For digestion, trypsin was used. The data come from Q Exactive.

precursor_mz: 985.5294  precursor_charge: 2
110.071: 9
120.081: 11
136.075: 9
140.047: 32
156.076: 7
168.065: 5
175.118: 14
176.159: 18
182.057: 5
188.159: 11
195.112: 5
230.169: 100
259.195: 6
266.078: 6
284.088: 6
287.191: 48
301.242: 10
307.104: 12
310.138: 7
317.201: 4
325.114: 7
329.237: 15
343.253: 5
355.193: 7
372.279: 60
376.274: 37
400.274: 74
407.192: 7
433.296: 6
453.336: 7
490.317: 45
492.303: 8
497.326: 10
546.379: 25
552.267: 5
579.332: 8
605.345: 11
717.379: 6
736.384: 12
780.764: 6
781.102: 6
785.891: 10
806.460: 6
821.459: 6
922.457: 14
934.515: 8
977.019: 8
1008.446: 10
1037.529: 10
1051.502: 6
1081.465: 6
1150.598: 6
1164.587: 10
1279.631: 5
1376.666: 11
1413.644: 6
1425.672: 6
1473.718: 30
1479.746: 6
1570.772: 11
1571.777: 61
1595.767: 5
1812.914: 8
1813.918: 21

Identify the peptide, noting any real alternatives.
(tmt)-GLPPPDIEWMN(deam)GGK(tmt) (high)

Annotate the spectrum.
cleaved tag (230.169) | b2 (400.274) | a2 (372.279) | b1 (287.191) | y3 (490.317) | y1 (376.274) | y11 (1473.718) | y6 (922.457) | y5 (736.384) | y10 (1376.666) | y12 (1570.772) | y4 (605.345) | b3 (497.326) | y12++ (785.891) | y8 (1164.587) | internal-PPPD (407.192) | internal-PPD (310.138) | a1 (259.195) | y7 (1051.502) | y2 (433.296) | b6 (806.460) | internal-PPDIE (552.267) | internal-PP (195.112)